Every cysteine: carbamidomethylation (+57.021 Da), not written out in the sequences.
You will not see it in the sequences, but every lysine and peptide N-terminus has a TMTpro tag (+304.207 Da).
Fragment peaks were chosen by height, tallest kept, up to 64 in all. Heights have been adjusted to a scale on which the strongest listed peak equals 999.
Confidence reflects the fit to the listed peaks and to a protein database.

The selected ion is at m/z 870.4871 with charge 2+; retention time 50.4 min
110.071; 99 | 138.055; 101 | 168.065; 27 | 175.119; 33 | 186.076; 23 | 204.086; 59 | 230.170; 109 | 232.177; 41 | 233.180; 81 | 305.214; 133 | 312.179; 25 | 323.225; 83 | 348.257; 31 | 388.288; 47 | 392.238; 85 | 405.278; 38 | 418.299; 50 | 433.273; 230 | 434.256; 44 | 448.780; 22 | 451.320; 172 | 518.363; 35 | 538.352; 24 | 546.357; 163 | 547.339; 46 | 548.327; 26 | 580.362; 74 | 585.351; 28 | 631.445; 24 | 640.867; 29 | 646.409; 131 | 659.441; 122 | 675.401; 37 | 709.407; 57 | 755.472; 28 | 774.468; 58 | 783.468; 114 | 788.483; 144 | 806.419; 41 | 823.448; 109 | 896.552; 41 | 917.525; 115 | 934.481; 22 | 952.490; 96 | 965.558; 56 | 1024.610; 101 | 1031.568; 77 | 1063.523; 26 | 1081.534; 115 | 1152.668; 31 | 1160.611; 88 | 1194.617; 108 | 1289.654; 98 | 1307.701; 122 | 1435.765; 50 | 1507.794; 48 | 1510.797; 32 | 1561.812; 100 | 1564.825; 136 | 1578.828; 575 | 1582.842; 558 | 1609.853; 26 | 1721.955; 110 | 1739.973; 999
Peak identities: 451.320 y(1) +K; 580.362 y(2) +E; 709.407 y(3) +E; 823.448 y(4) +N; 952.490 y(5) +E; 1081.534 y(6) +E; 1194.617 y(7) +L; 1307.701 y(8) +L; 433.273 b(1) +Q; 546.357 b(2) +L; 659.441 b(3) +L; 788.483 b(4) +E; 917.525 b(5) +E; 1031.568 b(6) +N; 1160.611 b(7) +E; 1289.654 b(8) +E; 806.419 y(4)-17; 934.481 y(5)-18; 1063.523 y(6)-18; 405.278 a(1); 518.363 a(2); 631.445 a(3); 1739.973 p; 305.214 intact tag
Top candidate: QLLEENEEK
Confidence in the match: 99%
Formula: C63[13C]14H128N14[15N]4O26
Mass error: -0.1 ppm
Matched intensity: 49%
Cleavages seen: 8 of 8
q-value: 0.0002
Protein match: Inositol 1,4,5-trisphosphate-gated calcium channel ITPR1 (Itpr1, P29994)
Location: 1662-1670
Organism: Rattus norvegicus
Residues whose order the peaks leave open: none

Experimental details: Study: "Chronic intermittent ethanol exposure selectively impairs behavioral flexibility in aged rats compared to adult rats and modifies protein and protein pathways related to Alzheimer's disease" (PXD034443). The sample was obtained from Rattus norvegicus. Recorded for this sample: material: hippocampus; time: aged (70 weeks old at start); tmt mix: ethanol gavage and water gavage rats; fraction: 17. Proteins were digested with trypsin. The peptides were measured on Q Exactive HF.